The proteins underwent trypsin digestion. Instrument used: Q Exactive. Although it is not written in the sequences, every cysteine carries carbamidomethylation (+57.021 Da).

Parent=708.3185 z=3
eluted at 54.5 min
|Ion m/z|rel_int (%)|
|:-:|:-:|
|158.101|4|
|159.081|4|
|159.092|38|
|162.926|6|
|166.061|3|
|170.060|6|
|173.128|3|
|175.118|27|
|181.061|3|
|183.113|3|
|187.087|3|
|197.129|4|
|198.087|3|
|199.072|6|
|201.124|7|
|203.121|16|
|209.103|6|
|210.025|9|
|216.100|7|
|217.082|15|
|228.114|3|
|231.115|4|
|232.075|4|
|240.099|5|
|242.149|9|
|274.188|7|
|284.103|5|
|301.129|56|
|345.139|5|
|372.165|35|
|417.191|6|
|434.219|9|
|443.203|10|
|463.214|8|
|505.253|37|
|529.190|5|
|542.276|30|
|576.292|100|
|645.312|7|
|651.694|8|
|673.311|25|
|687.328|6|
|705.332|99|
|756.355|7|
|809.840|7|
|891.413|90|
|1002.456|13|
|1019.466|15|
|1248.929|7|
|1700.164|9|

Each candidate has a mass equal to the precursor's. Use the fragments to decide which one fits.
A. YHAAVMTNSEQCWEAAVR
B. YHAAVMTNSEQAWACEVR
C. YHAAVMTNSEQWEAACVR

C, namely YHAAVMTNSEQWEAACVR. A count of matched b and y ions gives 9 for A, 9 for B and 14 for C.

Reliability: 0.99
Assigned peaks:
159.092  imm. W
175.118  y1
199.072  SE-18 internal
203.121  VM-28 internal
209.103  y3-17^2
217.082  SE internal
231.115  VM internal
232.075  AC internal
242.149  AAV internal
274.188  y2
301.129  b2
345.139  SEQ internal
372.165  b3
417.191  y3-17
434.219  y3
443.203  b4
505.253  y4
542.276  b5
576.292  y5
645.312  a6
673.311  b6
687.328  y6-18
705.332  y6
756.355  b7-18
809.840  b14^2
891.413  y7
1002.456  y8-17
1019.466  y8